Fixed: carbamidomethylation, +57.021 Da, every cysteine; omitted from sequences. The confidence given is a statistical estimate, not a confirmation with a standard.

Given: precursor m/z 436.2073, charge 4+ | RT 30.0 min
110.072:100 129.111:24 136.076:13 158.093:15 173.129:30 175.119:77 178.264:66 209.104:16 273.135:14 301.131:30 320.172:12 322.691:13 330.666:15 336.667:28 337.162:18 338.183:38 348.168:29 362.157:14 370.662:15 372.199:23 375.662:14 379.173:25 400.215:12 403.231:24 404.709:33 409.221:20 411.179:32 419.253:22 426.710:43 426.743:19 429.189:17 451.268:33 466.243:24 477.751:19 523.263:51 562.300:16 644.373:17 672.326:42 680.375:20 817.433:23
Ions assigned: 175.119 y1, 338.183 y2, 451.268 y3, 680.375 y5, 817.433 y6, 409.221 y6^2, 477.751 y7^2, 301.131 b2, 429.189 b3, 158.093 y1-NH3, 320.172 y2-H2O, 562.300 y4-NH3, 400.215 y6-H2O^2, 411.179 b3-H2O, 273.135 a2, 110.072 immonium H, 136.076 immonium Y
Proposed sequence: HYQETEHHTQIYR 0.99
Modifications: none
Formula: C76H108N24O24
Precursor error: +1.9 ppm
Neutral mass: 1740.800 Da
Specificity: one end was not made by the enzyme

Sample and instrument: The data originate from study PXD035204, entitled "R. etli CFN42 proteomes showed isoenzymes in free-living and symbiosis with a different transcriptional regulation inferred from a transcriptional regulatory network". The sample analysed here came from Rhizobium etli CFN 42. Conditions of this sample: strain: CFN42; material: free-living cells; setting: free-living culture; time: 6 h growth; medium: minimal medium with ammonium chloride and succinate. The proteins were cleaved with trypsin. Instrument and fragmentation method: LTQ, HCD.